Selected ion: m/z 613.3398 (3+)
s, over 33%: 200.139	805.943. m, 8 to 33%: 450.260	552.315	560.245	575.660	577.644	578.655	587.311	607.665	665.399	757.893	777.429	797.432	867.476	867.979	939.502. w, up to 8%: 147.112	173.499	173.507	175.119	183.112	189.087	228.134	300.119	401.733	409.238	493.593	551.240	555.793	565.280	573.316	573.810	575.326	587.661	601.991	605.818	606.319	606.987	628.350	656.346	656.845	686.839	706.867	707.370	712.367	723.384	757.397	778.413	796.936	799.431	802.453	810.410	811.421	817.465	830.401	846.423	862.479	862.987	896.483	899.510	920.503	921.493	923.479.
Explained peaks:
175.119  y1 +R
552.315  y4 +TIY
665.399  y5 +I
802.453  y6 +H
401.733  y6++
899.510  y7 +P
450.260  y7++
777.429  y13++
805.943  y14++ +G
862.479  y15++ +L
575.326  y15+++
228.134  b2 +NL
939.502  b9
587.311  b11++ +PH
796.936  y14-H2O++
797.432  y14-NH3++
921.493  b9-H2O
200.139  a2
607.665  parent-NH3+++
575.660  y15+++ iso1
862.987  y15++ iso1
Proposed sequence: NLGSNRPLSPHITIYR - very high
Modifications: none | Share of listed intensity explained: 55% | Cleavages seen: 8 of 15 | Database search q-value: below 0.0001 | Protein's organism: Sus scrofa | Precursor neutral mass: 1836.998 Da

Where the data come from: Organism(s): Sus scrofa. Sample conditions: material: vocal fold; treatment: native (not decellularized). Proteolytic enzyme: trypsin. The instrument in this experiment was Orbitrap Fusion.